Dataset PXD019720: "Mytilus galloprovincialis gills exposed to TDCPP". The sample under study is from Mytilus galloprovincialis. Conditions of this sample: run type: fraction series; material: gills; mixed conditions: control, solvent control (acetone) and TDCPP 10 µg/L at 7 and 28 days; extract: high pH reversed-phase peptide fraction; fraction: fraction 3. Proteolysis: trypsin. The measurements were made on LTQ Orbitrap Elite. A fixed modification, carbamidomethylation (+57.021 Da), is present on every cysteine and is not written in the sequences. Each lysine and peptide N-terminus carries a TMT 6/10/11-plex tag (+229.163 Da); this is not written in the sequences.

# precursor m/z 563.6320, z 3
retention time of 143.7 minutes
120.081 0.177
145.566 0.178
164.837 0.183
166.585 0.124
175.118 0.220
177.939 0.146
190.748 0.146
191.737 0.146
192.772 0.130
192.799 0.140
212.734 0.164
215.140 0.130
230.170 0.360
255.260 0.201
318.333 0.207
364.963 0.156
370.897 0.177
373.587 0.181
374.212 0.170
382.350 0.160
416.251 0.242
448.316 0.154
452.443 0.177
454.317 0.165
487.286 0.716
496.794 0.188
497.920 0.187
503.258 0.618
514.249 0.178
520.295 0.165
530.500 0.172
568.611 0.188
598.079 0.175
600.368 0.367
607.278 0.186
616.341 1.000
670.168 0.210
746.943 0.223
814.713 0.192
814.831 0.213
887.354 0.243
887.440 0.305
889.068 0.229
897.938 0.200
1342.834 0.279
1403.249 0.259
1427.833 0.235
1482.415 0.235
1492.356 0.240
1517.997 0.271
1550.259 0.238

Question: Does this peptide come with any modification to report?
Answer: Nope.

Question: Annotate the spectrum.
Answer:
175.118 y1 +R
374.212 y3 +QA
503.258 y4 +E
616.341 y5 +I
416.251 b1 +W
487.286 b2 +A
600.368 b3 +I
887.440 b6 +GDD
230.170 intact tag

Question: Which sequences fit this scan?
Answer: WAIGDDSVIEQAR
Confidence: 99%

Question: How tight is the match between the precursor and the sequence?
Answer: The calculated m/z comes out at 563.6317, for an error of +0.6 ppm.

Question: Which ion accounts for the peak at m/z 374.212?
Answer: At m/z 374.212: y3, corresponding to the last 3 residues (QAR), charge 1+.

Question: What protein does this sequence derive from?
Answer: Uncharacterized protein (MGAL_10B052987, A0A8B6D0G2), residues 59 to 71.